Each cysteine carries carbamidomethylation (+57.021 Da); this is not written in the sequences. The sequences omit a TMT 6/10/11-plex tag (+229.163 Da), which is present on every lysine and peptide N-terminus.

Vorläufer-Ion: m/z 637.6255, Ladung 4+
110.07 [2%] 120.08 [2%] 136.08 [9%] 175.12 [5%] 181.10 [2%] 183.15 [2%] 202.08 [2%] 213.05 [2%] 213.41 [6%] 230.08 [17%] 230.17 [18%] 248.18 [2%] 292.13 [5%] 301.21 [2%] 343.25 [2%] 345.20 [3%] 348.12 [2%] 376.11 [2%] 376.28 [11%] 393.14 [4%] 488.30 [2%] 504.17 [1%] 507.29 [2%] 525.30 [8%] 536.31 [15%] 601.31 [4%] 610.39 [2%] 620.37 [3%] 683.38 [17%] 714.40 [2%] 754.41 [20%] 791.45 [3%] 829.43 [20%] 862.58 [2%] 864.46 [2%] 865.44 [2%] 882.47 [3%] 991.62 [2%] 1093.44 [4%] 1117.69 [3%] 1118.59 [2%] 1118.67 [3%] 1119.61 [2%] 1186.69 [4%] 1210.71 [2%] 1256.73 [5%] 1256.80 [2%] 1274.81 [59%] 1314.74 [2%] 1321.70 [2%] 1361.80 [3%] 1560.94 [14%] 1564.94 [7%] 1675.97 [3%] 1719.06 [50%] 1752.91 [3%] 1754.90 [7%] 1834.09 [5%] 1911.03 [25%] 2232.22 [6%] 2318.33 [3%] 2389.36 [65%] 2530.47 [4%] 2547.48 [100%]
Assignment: DQQLN[Deamidated]KQLEEEKK [confident]
PTMs: deamidation on N5
Elemental formula: C100[13C]16H195N23[15N]4O35
Mass error: +0.1 ppm
Share of listed intensity explained: 38%
Bonds covered: 9 of 12
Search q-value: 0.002
Neutral mass: 2546.473 Da
Peak labels: 376.28 = y1+; 862.58 = y3+; 991.62 = y4+; 1361.80 = y7+; 1719.06 = y8+; 1834.09 = y9+; 345.20 = b1+; 601.31 = b3+; 714.40 = b4+; 829.43 = b5+; 1186.69 = b6+; 1314.74 = b7+; 2547.48 = precursor+; 230.17 = tag ion

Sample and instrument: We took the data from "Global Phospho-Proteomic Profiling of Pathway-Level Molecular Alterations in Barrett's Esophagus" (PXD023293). Species: Homo sapiens. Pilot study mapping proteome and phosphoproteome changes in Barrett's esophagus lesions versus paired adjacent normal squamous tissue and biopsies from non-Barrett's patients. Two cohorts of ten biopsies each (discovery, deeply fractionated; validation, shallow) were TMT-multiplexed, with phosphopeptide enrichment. Sample details: material: esophageal biopsy; multiplexed: Barrett's esophagus, paired adjacent normal and non-Barrett's control biopsies. Proteins were subjected to digestion with trypsin. Acquisition instrument: Q Exactive HF-X. These are deconvoluted peaks, so an ion of higher charge, the precursor included, can appear at its 1+ m/z.